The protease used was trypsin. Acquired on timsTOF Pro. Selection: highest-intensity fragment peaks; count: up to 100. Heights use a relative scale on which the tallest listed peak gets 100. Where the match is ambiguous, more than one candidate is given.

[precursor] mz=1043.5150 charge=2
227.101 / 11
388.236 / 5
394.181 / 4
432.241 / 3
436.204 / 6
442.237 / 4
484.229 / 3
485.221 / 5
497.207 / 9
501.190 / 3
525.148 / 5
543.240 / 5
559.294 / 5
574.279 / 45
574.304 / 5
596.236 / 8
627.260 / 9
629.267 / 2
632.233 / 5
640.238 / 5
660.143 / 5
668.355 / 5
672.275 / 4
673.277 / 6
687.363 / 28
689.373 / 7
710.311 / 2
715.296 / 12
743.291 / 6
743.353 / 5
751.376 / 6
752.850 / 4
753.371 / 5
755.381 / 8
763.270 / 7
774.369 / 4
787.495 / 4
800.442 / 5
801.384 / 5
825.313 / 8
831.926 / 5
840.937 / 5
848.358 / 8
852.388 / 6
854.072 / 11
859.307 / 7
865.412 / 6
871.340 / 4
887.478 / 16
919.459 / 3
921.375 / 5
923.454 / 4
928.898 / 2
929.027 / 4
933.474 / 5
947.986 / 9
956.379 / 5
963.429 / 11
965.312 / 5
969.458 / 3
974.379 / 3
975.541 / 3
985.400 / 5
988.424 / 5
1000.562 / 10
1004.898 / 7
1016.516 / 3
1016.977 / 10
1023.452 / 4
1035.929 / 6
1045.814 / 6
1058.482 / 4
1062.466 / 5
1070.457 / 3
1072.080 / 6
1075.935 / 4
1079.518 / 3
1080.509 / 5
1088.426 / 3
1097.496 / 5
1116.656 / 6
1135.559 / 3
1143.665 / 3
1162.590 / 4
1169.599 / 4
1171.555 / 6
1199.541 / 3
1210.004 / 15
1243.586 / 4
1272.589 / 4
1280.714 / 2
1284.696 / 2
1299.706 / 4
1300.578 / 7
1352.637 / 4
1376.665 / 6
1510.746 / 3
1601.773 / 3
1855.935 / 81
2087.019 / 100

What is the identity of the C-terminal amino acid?
K, that is, lysine.

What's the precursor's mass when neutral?
A neutral mass of 2085.015 Da follows from (m/z − 1.00728) × 2.

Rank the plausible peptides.
ETPSQEDWLISILPENSK, 0.99

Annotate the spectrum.
543.24  b5
574.28  y5
672.28  b6
687.36  y6
743.29  int(PSQEDW)
800.44  y7
887.48  y8
919.46  y16-H2O++
1000.56  y9
1171.56  a10
1199.54  b10
1299.71  y11
1855.94  y16